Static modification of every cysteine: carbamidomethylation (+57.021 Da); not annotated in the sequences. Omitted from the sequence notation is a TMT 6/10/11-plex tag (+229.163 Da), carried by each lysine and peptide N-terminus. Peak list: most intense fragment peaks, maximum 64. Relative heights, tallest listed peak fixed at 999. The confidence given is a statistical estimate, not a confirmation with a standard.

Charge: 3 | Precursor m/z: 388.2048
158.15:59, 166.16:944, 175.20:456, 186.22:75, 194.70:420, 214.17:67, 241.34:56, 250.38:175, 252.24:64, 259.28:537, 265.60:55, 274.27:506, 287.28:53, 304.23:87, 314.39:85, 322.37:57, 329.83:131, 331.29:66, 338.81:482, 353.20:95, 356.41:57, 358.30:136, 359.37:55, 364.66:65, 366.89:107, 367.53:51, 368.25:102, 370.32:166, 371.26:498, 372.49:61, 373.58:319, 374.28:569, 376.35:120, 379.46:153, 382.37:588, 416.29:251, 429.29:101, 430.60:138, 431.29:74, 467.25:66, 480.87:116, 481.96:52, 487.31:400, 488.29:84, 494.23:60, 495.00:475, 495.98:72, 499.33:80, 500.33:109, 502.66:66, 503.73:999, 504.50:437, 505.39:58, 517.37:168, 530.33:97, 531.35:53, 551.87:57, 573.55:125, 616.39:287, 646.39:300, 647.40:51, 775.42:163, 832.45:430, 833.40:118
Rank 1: GETEEGRR, probability 99%
Molecular formula: C43[13C]4H80N15[15N]O18; Calculated mass: 1161.5941 Da; Precursor error: -1.3 ppm; Explained intensity: 46%; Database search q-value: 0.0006; Species: Homo sapiens
Peaks accounted for:
158.15:59 [y1-NH3+], 166.16:944 [y2++], 175.20:456 [y1+], 186.22:75 [none], 194.70:420 [y3++], 214.17:67 [none], 241.34:56 [none], 250.38:175 [none], 252.24:64 [none], 259.28:537 [a1+ or y4++], 265.60:55 [none], 274.27:506 [none], 287.28:53 [b1+], 304.23:87 [none], 314.39:85 [none], 322.37:57 [none], 329.83:131 [none], 331.29:66 [y2+], 338.81:482 [none], 353.20:95 [none], 356.41:57 [none], 358.30:136 [none], 359.37:55 [none], 364.66:65 [none], 366.89:107 [none], 367.53:51 [none], 368.25:102 [none], 370.32:166 [y3-H2O+], 371.26:498 [none], 372.49:61 [none], 373.58:319 [none], 374.28:569 [y6++], 376.35:120 [none], 379.46:153 [b5-H2O++], 382.37:588 [precursor-H2O+++], 416.29:251 [b2+], 429.29:101 [none], 430.60:138 [none], 431.29:74 [none], 467.25:66 [none], 480.87:116 [none], 481.96:52 [none], 487.31:400 [none], 488.29:84 [none], 494.23:60 [none], 495.00:475 [b7++], 495.98:72 [none], 499.33:80 [none], 500.33:109 [y4-NH3+ or b3-NH3+], 502.66:66 [none], 503.73:999 [none], 504.50:437 [none], 505.39:58 [none], 517.37:168 [y4+ or b3+], 530.33:97 [none], 531.35:53 [none], 551.87:57 [none], 573.55:125 [none], 616.39:287 [none], 646.39:300 [y5+ or b4+], 647.40:51 [none], 775.42:163 [b5+], 832.45:430 [b6+], 833.40:118 [b6+ isotope]

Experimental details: Species of origin: Homo sapiens. Digestion protease: trypsin. Instrument = Orbitrap Fusion Lumos; fragmentation = CID. Fragment masses are of low resolution, good to about 0.5 m/z.